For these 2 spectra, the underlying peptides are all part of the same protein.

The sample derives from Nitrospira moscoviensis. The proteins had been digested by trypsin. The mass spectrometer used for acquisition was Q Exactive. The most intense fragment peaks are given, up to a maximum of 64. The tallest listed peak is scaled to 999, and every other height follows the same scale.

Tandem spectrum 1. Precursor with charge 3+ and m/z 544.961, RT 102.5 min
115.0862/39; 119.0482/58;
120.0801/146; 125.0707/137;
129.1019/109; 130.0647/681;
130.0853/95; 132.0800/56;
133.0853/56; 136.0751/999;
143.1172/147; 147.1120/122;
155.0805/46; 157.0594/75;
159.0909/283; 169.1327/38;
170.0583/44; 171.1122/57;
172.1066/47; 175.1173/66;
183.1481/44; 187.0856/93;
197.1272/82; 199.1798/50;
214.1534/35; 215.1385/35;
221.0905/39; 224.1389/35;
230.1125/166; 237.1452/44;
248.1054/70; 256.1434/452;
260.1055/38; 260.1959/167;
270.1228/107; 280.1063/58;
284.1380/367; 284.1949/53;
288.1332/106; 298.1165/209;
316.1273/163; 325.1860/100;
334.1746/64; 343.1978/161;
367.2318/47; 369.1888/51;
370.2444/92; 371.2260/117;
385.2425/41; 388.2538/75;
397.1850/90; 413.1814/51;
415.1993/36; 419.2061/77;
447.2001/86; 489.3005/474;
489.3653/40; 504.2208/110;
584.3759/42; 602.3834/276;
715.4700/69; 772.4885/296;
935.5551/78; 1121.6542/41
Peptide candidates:
1. EWVPWYGLITQLK (99%)
Peak assignments:
y1-H2O 129.1019
y1-NH3 130.0853
Imm-Y 136.0751
internal-GL-CO 143.1172
y1 147.1120
Imm-W 159.0909
internal-VP-CO 169.1327
internal-GL 171.1122
internal-VP 197.1272
internal-IT 215.1385
internal-YG 221.0905
internal-TQ 230.1125
internal-PW-CO 256.1434
y2 260.1959
internal-PW 284.1380
internal-GLI 284.1949
a2 288.1332
b2-H2O 298.1165
b2 316.1273
internal-ITQ-H2O 325.1860
internal-YGL 334.1746
internal-ITQ 343.1978
y3-H2O 370.2444
y3-NH3 371.2260
internal-GLIT 385.2425
y3 388.2538
b3-H2O 397.1850
b3 415.1993
internal-PWY 447.2001
y4 489.3005
internal-PWYG 504.2208
y5-H2O 584.3759
y5 602.3834
y6 715.4700
y7 772.4885
y8 935.5551

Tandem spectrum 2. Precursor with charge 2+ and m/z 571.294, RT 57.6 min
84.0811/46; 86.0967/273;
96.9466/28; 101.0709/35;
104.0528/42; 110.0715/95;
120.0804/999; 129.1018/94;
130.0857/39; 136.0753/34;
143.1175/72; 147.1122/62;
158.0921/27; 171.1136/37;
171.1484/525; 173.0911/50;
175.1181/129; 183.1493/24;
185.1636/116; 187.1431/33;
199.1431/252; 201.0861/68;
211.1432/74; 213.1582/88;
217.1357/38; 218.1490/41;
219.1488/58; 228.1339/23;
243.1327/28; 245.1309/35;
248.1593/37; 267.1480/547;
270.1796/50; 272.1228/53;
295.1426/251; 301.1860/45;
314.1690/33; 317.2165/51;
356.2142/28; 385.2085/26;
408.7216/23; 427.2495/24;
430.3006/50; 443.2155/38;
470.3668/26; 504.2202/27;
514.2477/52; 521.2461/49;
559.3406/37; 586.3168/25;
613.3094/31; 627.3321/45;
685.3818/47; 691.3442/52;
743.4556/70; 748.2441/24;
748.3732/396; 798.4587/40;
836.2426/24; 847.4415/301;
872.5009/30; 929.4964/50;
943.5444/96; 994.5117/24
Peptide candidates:
1. FFVGGINTMR (99%)
Peak assignments:
Imm-L/I 86.0967
Imm-M 104.0528
Imm-F 120.0804
internal-GI-CO 143.1175
y1-NH3 158.0921
internal-GI 171.1136
y1 175.1181
internal-IN 228.1339
a2 267.1480
b2 295.1426
y4-NH3 504.2202
y4 521.2461
y7 748.3732
y8 847.4415
y9 994.5117
Probably mixed in: VVAEALEIVAK, 2+, precursor 571.34. Ions: y1 147.1122, b2 199.1431, y2 218.1490, b3 270.1796, y3 317.2165, y4 430.3006, y5 559.3406, y8 872.5009, y9 943.5444

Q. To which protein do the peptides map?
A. Outer membrane protein assembly factor BamA (NITMOv2_3540, A0A0K2GH52).

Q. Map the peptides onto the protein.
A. EWVPWYGLITQLK (220-232), FFVGGINTMR (665-674).

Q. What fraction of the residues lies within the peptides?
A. 3% of the sequence (23 out of 780 residues).